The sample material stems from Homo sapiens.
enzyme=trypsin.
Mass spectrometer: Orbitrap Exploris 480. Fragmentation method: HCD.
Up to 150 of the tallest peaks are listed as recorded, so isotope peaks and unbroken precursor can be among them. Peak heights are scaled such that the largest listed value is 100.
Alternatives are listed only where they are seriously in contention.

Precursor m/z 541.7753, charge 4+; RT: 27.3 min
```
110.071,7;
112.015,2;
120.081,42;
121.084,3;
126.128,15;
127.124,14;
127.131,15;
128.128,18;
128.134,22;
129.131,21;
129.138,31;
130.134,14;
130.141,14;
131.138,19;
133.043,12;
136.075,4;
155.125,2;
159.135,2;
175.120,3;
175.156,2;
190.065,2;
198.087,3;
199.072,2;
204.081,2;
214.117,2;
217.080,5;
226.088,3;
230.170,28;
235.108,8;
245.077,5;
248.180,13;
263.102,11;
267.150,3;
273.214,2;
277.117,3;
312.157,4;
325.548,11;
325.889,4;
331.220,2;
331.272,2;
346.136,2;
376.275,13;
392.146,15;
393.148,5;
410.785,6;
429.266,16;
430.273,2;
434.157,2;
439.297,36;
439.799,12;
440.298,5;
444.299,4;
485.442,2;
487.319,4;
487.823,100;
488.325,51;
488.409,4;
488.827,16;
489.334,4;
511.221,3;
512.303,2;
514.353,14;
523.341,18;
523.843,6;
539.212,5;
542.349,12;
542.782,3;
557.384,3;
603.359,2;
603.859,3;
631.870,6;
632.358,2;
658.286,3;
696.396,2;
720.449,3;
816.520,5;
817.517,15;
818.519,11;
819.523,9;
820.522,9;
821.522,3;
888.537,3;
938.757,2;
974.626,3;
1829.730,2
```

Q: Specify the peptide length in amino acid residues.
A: Peptide length = 15 residues.

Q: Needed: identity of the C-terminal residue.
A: K (lysine).

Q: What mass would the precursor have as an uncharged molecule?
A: Using (m/z − 1.00728) × 4, the mass is 2163.072 Da.

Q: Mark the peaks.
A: 376.275 y1 +K(tmt), 410.785 y3 2+ +SK(tmt), 439.297 y4 2+ +G, 974.626 y5 +P, 487.823 y5 2+, 325.548 y5 3+, 523.341 y6 2+ +A, 603.359 y7 2+ +C(cam), 631.870 y8 2+ +G, 696.396 y9 2+ +E, 263.102 b2 +FD, 392.146 b3 +E, 539.212 b4 +F, 235.108 a2, 511.221 a4, 199.072 int(SE-H2O), 217.080 int(SE), 245.077 int(DE), 277.117 int(EF), 120.081 immonium F, 133.043 immonium C(cam), 230.170 intact tag, 126.128 tag reporter, 127.124 tag reporter, 127.131 tag reporter, 128.128 tag reporter, 128.134 tag reporter, 129.131 tag reporter, 129.138 tag reporter, 130.134 tag reporter, 130.141 tag reporter, 131.138 tag reporter, 121.084 immonium F isotope, 393.148 b3 isotope, 439.799 y4 2+ isotope, 440.298 y4 2+ 2nd isotope, 488.325 y5 2+ isotope, 488.827 y5 2+ 2nd isotope, 489.334 y5 2+ 3rd isotope, 523.843 y6 2+ isotope, 603.859 y7 2+ isotope

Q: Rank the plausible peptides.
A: FDEFFSEGC(cam)APGSK(tmt)K(tmt)
Confidence: 99%

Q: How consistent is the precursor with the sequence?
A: +0.4 ppm, based on a calculated m/z of 541.7751.